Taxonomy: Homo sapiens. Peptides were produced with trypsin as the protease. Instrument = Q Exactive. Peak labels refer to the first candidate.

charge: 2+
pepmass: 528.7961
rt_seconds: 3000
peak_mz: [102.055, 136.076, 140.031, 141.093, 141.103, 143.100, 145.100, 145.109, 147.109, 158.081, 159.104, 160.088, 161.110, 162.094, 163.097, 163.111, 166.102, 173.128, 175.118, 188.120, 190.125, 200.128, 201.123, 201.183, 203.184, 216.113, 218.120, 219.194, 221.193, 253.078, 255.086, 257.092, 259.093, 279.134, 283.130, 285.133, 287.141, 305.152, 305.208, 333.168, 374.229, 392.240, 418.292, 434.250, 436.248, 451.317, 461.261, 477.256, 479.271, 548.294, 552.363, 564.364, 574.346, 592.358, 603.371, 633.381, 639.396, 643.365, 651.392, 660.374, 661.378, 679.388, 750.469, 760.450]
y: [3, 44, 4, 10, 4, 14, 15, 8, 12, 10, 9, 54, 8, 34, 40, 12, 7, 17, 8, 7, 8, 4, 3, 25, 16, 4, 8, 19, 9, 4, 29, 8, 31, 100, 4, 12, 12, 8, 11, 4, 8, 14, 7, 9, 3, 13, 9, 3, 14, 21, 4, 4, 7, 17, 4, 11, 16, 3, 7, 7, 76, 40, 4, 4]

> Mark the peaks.
136.076: Y immonium, 279.134: y2+, 305.208: intact tag, 392.240: b1+, 461.261: b2-H2O+, 479.271: b2+, 564.364: a3+, 574.346: b3-H2O+, 592.358: b3+, 651.392: a4+, 661.378: b4-H2O+, 679.388: b4+, 760.450: b5-H2O+

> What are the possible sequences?
(itraq8)-SSLSVPY
Confidence: 95%
Other candidates: none in contention

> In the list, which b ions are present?
b1, b2, b3 and b4.

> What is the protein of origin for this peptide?
Complement C3 (C3, P01024), residues 892 to 898.

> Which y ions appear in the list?
y2.